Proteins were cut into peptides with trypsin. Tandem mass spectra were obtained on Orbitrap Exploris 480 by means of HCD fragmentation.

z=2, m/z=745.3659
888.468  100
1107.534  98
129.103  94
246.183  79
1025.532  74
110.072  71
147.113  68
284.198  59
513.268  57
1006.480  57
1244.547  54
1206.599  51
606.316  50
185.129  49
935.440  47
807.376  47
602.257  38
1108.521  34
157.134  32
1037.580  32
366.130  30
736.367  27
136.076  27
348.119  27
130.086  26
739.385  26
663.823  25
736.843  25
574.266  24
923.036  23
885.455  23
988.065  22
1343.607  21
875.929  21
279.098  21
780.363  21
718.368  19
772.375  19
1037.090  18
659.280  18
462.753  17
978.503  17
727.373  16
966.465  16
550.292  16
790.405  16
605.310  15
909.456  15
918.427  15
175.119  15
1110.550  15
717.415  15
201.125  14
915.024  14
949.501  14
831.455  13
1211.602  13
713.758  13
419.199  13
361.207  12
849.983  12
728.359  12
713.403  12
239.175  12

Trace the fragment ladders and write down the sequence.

Precursor m/z 745.3659, charge 2+, neutral mass 1488.717 Da.

y ladder, read from the C-terminal end, beginning with water plus a proton (19.018):
y1 147.113: +128.095 = K
y2 246.183: +99.070 = V
y3 361.207: +115.024 = D
y 718.368: +357.161 = an unassigned stretch
y 831.455: +113.087 = L/I
y 888.468: +57.013 = G
y 1025.532: +137.064 = H
From the last y ion to the whole peptide (MH+): 464.19 = an unassigned stretch

The b series is read from the N-terminus and starts from a proton (1.007):
b2 279.098: +278.091 = a gap (could be D + Y, or F + M, or M + M(+15.99), in either order)
b3 366.130: +87.032 = S
b5 602.257: +236.127 = a gap (could be H + V, in either order)
b6 659.280: +57.023 = G
b7 772.375: +113.095 = L/I
b8 885.455: +113.080 = L/I
b 1244.547: +359.092 = an unassigned stretch
b 1343.607: +99.060 = V
Gap between the last b ion and the whole peptide (MH+, less water): 128.11 = K

Joining the ladders at b 366.130 and y 1025.532: 99.07 = V
Joining the ladders at b 885.455 and y 361.207: 244.07 = a gap (could be D + E, or M(+15.99) + P, in either order)

Putting the steps together: {278.091}SVHGLL{244.07}DVK. This is not a full sequence. Mass does not tell L from I, so L stands for either.

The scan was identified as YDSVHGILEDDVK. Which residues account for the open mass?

- YD: calculated 278.090, observed 278.091
- ED: calculated 244.070, observed 244.07
Peptide mass: 1488.710 Da (calculated).

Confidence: secure, 99%
Peaks accounted for: 147.113: y1 | 246.183: y2 | 361.207: y3 | 718.368: y6 | 831.455: y7 | 888.468: y8 | 1025.532: y9 | 513.268: y9²⁺ | 606.316: y11²⁺ | 663.823: y12²⁺ | 279.098: b2 | 366.130: b3 | 602.257: b5 | 659.280: b6 | 772.375: b7 | 885.455: b8 | 1244.547: b11 | 1343.607: b12 | 129.103: y1-H2O | 130.086: y1-NH3 | 348.119: b3-H2O | 574.266: a5 | 736.367: precursor-H2O²⁺ | 736.843: precursor-NH3²⁺ | 110.072: imm(H) | 136.076: imm(Y)
Probably co-isolated: ALVVTAQSDETISR (2+, m/z 745.40): 175.119: y1 | 185.129: b2 | 284.198: b3 | 935.440: y8 | 1006.480: y9 | 1107.534: y10 | 1206.599: y11